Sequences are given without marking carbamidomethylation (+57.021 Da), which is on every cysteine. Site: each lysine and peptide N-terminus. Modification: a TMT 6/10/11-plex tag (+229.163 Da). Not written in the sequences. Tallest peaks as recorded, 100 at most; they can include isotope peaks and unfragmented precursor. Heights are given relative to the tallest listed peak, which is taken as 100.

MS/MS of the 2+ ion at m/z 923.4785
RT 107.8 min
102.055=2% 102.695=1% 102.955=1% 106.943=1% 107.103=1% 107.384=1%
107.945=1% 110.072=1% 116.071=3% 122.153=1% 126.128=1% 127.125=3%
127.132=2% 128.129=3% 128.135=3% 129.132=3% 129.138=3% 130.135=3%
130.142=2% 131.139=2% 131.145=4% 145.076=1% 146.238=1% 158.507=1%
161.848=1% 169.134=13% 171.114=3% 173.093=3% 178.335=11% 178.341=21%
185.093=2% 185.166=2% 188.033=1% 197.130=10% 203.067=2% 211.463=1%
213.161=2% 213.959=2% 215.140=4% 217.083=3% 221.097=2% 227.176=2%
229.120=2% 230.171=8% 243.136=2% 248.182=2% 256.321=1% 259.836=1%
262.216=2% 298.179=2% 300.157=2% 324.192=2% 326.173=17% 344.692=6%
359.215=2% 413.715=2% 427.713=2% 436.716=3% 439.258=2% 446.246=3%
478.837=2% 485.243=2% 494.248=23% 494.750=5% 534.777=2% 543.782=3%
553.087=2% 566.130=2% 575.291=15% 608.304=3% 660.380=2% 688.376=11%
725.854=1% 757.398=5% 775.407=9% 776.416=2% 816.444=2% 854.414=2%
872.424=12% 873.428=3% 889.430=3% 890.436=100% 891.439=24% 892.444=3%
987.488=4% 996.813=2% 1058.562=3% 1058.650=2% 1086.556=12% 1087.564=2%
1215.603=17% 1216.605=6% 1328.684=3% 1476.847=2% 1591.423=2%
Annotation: [(359.215, "b1 +E"), (446.246, "b2 +S"), (575.291, "b3 +E"), (688.376, "b4 +L"), (775.407, "b5 +S"), (890.436, "b6 +D"), (987.488, "b7 +P"), (1086.556, "b8 +V"), (1215.603, "b9 +E"), (1328.684, "b10 +L"), (217.083, "y2-H2O"), (757.398, "b5-H2O"), (872.424, "b6-H2O"), (660.380, "a4"), (1058.562, "a8"), (169.134, "internal PV-CO"), (171.114, "internal VA"), (185.166, "internal LV-CO"), (197.130, "internal PV"), (203.067, "internal SD"), (213.161, "internal LV"), (215.140, "internal EL-CO"), (227.176, "internal LL"), (229.120, "internal VE"), (243.136, "internal EL"), (300.157, "internal VAE"), (326.173, "internal PVE"), (439.258, "internal PVEL"), (102.055, "Imm-E"), (230.171, "whole tag"), (126.128, "reporter ion"), (127.125, "reporter ion"), (127.132, "reporter ion"), (128.129, "reporter ion"), (128.135, "reporter ion"), (129.132, "reporter ion"), (129.138, "reporter ion"), (130.135, "reporter ion"), (130.142, "reporter ion"), (131.139, "reporter ion"), (131.145, "reporter ion"), (776.416, "b5 isotope"), (873.428, "b6-H2O isotope"), (891.439, "b6 isotope"), (892.444, "b6 2nd isotope"), (1087.564, "b8 isotope"), (1216.605, "b9 isotope")]
Match: ESELSDPVELLVAES, secure, 99%
Error: -1.8 ppm
Share of listed intensity explained: 71%
Bonds covered: 10 of 14
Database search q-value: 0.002
From protein: Alpha-1B-glycoprotein (A1BG, P04217)
Location: 481-495
Taxon: Homo sapiens
Measured neutral mass: 1844.942 Da
Termini: one end was not made by the enzyme
Order taken from the database: L11-S15

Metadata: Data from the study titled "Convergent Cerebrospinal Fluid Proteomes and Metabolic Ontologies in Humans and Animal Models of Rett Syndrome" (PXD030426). Organisms in this study: Homo sapiens and Rattus norvegicus. Proteins were subjected to digestion with trypsin. Measured on Orbitrap Fusion Lumos (HCD).